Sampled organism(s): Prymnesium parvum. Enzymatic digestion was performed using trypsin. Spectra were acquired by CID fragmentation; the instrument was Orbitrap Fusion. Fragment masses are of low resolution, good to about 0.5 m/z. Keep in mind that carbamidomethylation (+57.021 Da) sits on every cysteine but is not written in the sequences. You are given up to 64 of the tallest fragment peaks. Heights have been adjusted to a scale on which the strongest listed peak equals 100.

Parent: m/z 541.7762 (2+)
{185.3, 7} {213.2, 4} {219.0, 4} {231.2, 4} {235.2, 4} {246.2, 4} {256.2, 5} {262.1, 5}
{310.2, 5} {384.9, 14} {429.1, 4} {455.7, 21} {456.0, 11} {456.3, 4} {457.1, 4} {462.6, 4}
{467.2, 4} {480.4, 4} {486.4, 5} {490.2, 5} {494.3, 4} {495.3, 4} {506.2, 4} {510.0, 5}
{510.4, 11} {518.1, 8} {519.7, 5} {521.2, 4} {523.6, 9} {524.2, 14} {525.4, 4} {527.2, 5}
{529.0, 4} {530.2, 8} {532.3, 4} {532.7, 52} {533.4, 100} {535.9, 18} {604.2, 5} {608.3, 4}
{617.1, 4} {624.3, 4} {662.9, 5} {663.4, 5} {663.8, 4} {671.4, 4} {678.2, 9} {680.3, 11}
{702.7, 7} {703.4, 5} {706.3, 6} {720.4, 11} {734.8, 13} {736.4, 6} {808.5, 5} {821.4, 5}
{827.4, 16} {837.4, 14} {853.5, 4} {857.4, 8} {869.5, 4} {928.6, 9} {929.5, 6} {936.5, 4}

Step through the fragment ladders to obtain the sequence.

From precursor m/z 541.7762 and charge 2+, the neutral mass comes to 1081.538 Da.

Beginning at water plus a proton (19.018), read the y ions from the C-terminus:
y2 310.2: +291.2 = a gap, perhaps C(+57.02) + M, or K/Q + Y
y4 494.3: +184.1 = a gap, perhaps A + L/I, or P + S
y ion 680.3: +186.0 = a gap, perhaps W, or A + D, or E + G, or S + V
y ion 827.4: +147.1 = F
y ion 928.6: +101.2 = T
MH+ - last y ion: 153.9 = a gap, perhaps G + P

For the b series, read from the N-terminus and start from a proton (1.007):
b ion 256.2: +255.2 = a gap, perhaps R + V
b ion 518.1: +261.9 = a gap, perhaps D + F, or D + M(+15.99), or M + M, or V + Y
b ion 936.5: +418.4 = an unread stretch
Gap from the last b ion to MH+ - H2O: 128.0 = K/Q

From b 518.1, y 680.3 and the neutral mass: 114.8 = D
From b 518.1, y 494.3 and the neutral mass: 71.2 = A
From b 936.5, y 310.2 and the neutral mass: 163.1 = Y

These steps get as far as [153.9 Da]TFDA[184.1 Da]Y(K/Q), leaving the gaps open.

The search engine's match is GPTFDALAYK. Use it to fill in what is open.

The gap of 153.9 is GP, calculated 154.074.
The gap of 184.1 is LA, calculated 184.121.
Calculated mass 1081.544 Da; observed 1081.538 Da.

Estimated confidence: very strong
Peak annotations: {"prec-18(2+)": 532.7, "y8-18(2+)": 455.7, "y7": 827.4, "y6": 680.3, "y8": 928.6, "b5": 518.1, "y8 isotope": 929.5, "b3": 256.2, "y2": 310.2, "y6-17": 663.4, "y4": 494.3, "b9": 936.5}